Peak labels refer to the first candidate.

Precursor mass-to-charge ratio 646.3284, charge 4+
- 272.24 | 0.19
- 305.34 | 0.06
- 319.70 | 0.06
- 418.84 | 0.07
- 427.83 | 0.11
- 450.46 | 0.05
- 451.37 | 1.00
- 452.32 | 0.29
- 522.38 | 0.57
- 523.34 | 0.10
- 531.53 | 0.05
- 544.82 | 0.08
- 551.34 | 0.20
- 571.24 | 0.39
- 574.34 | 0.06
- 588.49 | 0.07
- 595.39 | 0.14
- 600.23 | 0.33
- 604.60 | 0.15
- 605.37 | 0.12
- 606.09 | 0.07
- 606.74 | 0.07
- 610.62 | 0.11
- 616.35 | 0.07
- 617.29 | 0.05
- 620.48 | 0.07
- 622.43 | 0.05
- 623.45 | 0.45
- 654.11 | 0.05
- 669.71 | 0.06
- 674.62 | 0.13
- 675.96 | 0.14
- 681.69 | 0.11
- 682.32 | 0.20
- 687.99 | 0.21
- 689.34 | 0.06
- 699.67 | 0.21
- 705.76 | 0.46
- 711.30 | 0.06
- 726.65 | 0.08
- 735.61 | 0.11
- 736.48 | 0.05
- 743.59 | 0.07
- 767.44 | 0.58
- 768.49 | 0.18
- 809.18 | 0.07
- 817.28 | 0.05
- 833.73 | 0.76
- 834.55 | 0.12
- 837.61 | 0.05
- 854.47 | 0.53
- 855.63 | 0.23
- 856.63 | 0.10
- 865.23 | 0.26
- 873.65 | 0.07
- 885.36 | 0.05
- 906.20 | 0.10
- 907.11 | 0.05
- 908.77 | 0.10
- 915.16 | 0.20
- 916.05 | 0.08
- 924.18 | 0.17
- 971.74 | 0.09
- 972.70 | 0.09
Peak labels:
451.37 → y1 +K[iTRAQ8plex]
522.38 → y2 +A
623.45 → y3 +T
837.61 → y5 +TL
865.23 → y12++
908.77 → y13++ +S
551.34 → b2 +[iTRAQ8plex]-M[Oxidation]V
767.44 → b4 +SE
854.47 → b5 +S
735.61 → b10++
924.18 → b13++ +FET
915.16 → b13-H2O++
971.74 → b14-H2O++
768.49 → b4 isotope
855.63 → b5 isotope
Suggested sequence: [iTRAQ8plex]-M[Oxidation]VSESPQM[Oxidation]NEFETLTAK[iTRAQ8plex]
Match confidence: very high
Alternatives: -
Molecular formula: C96[13C]14H180N26[15N]2O38S2; Mass error: -0.8 ppm; Cleavages seen: 9 of 16; Measured neutral mass: 2581.284 Da

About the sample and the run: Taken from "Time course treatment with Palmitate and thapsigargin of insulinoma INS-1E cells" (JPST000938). Species of origin: Rattus rattus. Sample conditions: material: INS-1E insulinoma cells; strain: INS-1E. The proteins underwent trypsin digestion. Recorded with CID fragmentation (instrument: LTQ Orbitrap Velos). Fragment masses are of low resolution, good to about 0.5 m/z.